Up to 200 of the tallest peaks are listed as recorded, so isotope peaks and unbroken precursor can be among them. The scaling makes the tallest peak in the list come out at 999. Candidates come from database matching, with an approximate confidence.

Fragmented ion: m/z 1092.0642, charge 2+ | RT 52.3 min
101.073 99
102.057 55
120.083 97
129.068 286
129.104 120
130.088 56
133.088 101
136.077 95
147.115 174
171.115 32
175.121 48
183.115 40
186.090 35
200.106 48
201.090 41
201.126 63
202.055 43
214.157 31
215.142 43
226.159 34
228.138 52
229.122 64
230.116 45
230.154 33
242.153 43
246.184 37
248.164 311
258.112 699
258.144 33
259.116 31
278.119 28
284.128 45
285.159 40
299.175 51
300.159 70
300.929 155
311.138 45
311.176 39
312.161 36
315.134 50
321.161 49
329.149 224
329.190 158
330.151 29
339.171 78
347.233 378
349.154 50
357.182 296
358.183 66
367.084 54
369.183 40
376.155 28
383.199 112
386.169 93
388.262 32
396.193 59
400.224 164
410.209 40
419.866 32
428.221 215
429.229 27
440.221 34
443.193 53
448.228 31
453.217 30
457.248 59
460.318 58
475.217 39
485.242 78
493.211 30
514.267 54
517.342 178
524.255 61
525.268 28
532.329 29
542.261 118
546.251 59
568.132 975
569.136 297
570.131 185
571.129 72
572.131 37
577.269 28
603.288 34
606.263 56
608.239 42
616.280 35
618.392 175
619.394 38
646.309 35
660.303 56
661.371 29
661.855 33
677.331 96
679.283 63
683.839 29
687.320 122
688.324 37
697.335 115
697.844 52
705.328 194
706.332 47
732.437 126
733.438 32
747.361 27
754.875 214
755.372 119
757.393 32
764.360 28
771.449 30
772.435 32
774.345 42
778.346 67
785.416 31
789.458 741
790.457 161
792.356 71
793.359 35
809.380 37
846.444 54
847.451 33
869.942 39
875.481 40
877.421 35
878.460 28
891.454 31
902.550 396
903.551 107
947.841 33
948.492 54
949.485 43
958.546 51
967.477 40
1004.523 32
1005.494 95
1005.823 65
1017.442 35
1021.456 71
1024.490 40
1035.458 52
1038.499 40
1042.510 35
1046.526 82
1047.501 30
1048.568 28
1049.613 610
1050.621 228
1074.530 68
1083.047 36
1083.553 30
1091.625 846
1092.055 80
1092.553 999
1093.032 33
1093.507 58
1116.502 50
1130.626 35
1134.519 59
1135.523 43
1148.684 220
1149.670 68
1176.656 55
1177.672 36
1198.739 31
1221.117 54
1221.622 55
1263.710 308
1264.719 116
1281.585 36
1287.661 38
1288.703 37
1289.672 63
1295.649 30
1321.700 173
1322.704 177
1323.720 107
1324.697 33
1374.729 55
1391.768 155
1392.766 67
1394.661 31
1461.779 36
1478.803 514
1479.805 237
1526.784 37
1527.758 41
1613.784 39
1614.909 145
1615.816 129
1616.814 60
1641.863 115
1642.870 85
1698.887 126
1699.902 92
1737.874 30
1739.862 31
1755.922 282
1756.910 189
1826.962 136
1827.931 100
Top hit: GAEVAGGYSQDVFLGNTGIVTK
Confidence: confident
Competing matches: none in contention
Modifications: none
Formula: C96H151N25O33
Theoretical neutral mass: 2182.0906 Da
Precursor error: +10.6 ppm
Intensity explained: 52%
Labelled peaks: a2 (101.073); imm E (102.057); imm F (120.083); b2 (129.068); y1-18 (129.104); y1-17 (130.088); imm Y (136.077); y1 (147.115); internal VA (171.115); internal VT-18 (183.115); internal AGG (186.090); internal AE (201.090); internal VT (201.126); internal VAG (228.138); internal EV (229.122); a3 (230.116); y2-18 (230.154); y2 (248.164); b3 (258.112); b3 M+1 (259.116); internal GGY (278.119); internal LGN (285.159); internal AEV (300.159); b4-18 (339.171); y3 (347.233); internal AGGY (349.154); b4 (357.182); b4 M+1 (358.183); a5 (400.224); b5-18 (410.209); b5 (428.221); a6 (457.248); y4 (460.318); b6 (485.242); a7 (514.267); y5 (517.342); b7-18 (524.255); b7 (542.261); y6 (618.392); y6 M+1 (619.394); a8 (677.331); b8-18 (687.320); b8-18 M+1 (688.324); b8 (705.328); b8 M+1 (706.332); y7 (732.437); y7 M+1 (733.438); y8-18 (771.449); y8-17 (772.435); b9-18 (774.345); y8 (789.458); y8 M+1 (790.457); b9 (792.356); b9 M+1 (793.359); y17-17^2 (869.942); y17^2 (878.460); y9 (902.550); y9 M+1 (903.551); b11-18 (1017.442); b11 (1035.458); y10 (1049.613); y10 M+1 (1050.621); b12-18 (1116.502); b12 (1134.519); b12 M+1 (1135.523); y11 (1148.684); y12 (1263.710); y12 M+1 (1264.719); b13 (1281.585); y13-17 (1374.729); y13 (1391.768); y13 M+1 (1392.766); y14-17 (1461.779); y14 (1478.803); y14 M+1 (1479.805); y15 (1641.863); y15 M+1 (1642.870); y16 (1698.887); y16 M+1 (1699.902); y17 (1755.922); y18 (1826.962)

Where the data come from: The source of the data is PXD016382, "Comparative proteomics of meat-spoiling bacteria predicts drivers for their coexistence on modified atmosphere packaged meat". Sample conditions: material: bacterial cells; medium: meat simulation medium; time: exponential growth phase. The protease here was trypsin. Instrument = Q Exactive HF-X; fragmentation = HCD.